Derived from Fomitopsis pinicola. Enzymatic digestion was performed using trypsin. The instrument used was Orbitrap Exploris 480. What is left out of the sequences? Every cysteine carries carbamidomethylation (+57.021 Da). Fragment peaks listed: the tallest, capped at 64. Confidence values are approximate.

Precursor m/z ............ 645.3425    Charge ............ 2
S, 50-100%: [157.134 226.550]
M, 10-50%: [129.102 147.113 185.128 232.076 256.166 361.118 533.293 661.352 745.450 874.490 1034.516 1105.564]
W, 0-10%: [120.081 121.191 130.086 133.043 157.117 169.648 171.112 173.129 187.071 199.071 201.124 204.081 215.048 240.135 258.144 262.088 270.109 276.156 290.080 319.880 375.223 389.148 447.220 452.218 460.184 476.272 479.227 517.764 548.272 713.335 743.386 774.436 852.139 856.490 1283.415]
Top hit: AIACEVLGTVEK (99%)
Molecular formula: C55H96N14O19S
Explained intensity: 72%
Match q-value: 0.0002
Peak identities:
a2	157.134
b2	185.128
y10	1105.564
y5	533.293
y8	874.490
y7	745.450
y9	1034.516
AC internal	232.076
y1	147.113
b3	256.166
ACE internal	361.118
y1-H2O	129.102
immonium C(cam)	133.043
AC-CO internal	204.081
CE internal	290.080
y2	276.156
y3	375.223
y2-H2O	258.144
y4	476.272
CEV internal	389.148
ACEV internal	460.184
y1-NH3	130.086
y9^2	517.764
LG internal	171.112
CE-CO internal	262.088
TV-CO internal	173.129
TV internal	201.124
Further peaks fit a co-eluting peptide: EGLNTILTDNAK/2 at m/z 644.84, with b2 187.071, y4 447.220, y5 548.272, y6 661.352, y7 774.436